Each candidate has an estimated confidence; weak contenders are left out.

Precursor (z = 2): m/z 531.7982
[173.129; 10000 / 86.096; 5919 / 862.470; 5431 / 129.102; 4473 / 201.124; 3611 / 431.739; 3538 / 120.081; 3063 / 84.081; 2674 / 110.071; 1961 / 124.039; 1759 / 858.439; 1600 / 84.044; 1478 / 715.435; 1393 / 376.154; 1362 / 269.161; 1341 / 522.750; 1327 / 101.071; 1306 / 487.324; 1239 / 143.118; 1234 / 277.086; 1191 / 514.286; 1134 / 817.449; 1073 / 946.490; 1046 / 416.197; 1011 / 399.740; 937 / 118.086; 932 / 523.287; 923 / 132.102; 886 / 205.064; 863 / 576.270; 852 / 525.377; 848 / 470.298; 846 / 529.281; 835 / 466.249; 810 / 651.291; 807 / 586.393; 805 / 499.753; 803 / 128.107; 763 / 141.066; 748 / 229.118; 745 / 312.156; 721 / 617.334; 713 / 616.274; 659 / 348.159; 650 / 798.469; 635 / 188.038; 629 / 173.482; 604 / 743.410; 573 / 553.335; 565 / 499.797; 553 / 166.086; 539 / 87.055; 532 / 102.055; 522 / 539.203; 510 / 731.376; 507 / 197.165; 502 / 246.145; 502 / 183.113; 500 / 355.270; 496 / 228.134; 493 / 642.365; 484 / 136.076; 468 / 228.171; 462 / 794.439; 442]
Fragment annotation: 132.102 -> y1, 246.145 -> y2, 487.324 -> y4, 586.393 -> y5, 715.435 -> y6, 862.470 -> y7, 431.739 -> y7 2+, 201.124 -> b2, 348.159 -> b3, 576.270 -> b5, 817.449 -> b7, 466.249 -> b8 2+, 228.134 -> y2-H2O, 229.118 -> y2-NH3, 470.298 -> y4-NH3, 798.469 -> y7-CH4SO, 399.740 -> y7-CH4SO 2+, 183.113 -> b2-H2O, 173.129 -> a2, 499.797 -> p-CH4SO 2+, 523.287 -> p-NH3 2+, 228.171 -> internal VK, 277.086 -> internal M(ox)E, 376.154 -> internal VM(ox)E, 84.044 -> immonium E-H2O, 84.081 -> immonium K-NH3, 86.096 -> immonium L/I, 87.055 -> immonium N, 102.055 -> immonium E
Candidate sequences:
- TVM(ox)EVKLNL: 99%
Monoisotopic mass: 1061.5791 Da
Precursor error: +2.6 ppm
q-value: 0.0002
Species: Homo sapiens
Order not fixed by the main ion series: T1-V2, K6-L7

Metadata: Organism of origin: Homo sapiens. Recorded for this sample: run type: fraction series; strain: SK-N-MC expressing HLA-A*02:01; material: cells; health: Ewing sarcoma; treatment: interferon gamma; dose: 100 IU/mL; time: 24 h; extract: HLA class I peptides (bb7.2 immunoprecipitation); fraction: 4. There was no protease digestion in this experiment. Data were collected with HCD fragmentation on Orbitrap Fusion.